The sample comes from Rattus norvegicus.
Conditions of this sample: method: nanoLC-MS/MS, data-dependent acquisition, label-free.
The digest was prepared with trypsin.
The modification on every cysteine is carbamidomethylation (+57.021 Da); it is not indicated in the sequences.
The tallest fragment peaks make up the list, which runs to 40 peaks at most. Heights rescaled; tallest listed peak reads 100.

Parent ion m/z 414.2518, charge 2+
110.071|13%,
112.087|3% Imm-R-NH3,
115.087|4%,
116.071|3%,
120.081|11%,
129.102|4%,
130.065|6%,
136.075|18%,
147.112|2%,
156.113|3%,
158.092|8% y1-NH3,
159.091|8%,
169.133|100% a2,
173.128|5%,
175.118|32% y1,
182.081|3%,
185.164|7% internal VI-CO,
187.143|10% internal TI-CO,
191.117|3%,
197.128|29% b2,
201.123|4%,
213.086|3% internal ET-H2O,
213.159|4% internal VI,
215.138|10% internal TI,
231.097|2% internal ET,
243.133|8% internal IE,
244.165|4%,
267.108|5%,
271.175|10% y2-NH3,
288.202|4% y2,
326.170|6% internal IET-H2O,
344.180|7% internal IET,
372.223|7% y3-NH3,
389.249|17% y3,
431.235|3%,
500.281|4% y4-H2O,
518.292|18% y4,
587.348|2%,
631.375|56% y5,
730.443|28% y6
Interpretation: PVIETIR
Est. probability: 0.99
Modifications: none
Chemical formula: C37H66N10O11
Intensity explained: 79%
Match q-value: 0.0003
Measured neutral mass: 826.489 Da
Cleavage: one end was not made by the enzyme
Order taken from the database: none